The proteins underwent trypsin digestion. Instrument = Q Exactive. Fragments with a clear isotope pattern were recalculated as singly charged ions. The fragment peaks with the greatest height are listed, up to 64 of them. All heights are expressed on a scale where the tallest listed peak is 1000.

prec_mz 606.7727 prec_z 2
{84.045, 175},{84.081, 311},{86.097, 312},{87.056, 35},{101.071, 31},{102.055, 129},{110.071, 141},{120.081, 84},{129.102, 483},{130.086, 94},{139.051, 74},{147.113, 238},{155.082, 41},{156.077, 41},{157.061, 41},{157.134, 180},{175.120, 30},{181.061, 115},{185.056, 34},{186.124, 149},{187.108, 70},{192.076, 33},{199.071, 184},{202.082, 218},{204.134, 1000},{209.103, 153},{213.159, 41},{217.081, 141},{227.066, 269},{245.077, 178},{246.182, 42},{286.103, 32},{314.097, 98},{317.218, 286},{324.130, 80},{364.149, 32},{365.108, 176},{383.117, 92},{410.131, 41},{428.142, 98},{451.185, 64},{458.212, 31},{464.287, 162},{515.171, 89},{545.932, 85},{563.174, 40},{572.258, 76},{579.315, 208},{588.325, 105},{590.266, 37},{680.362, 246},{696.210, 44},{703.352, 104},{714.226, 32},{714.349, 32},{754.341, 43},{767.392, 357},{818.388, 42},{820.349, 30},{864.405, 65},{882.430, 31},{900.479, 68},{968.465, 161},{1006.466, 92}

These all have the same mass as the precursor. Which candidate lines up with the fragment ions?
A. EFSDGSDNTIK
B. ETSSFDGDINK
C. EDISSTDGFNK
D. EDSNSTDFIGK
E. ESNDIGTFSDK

D
Matched b and y fragment ions: 2 for A, 1 for B, 3 for C, 9 for D and 4 for E.

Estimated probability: 99%
Fragment matches: {"Imm-E-H2O": 84.045, "Imm-K-NH3": 84.081, "Imm-L/I": 86.097, "Imm-N": 87.056, "a1": 102.055, "Imm-F": 120.081, "y1-H2O": 129.102, "y1-NH3": 130.086, "y1": 147.113, "y2-H2O": 186.124, "y2-NH3": 187.108, "SN internal": 202.082, "y2": 204.134, "a2": 217.081, "b2-H2O": 227.066, "b2": 245.077, "b3-H2O": 314.097, "y3": 317.218, "TDF internal": 364.149, "b4-H2O": 428.142, "STDF internal": 451.185, "y4": 464.287, "b5-H2O": 515.171, "y5": 579.315, "y6": 680.362, "y7": 767.392, "y8-NH3": 864.405, "y9": 968.465}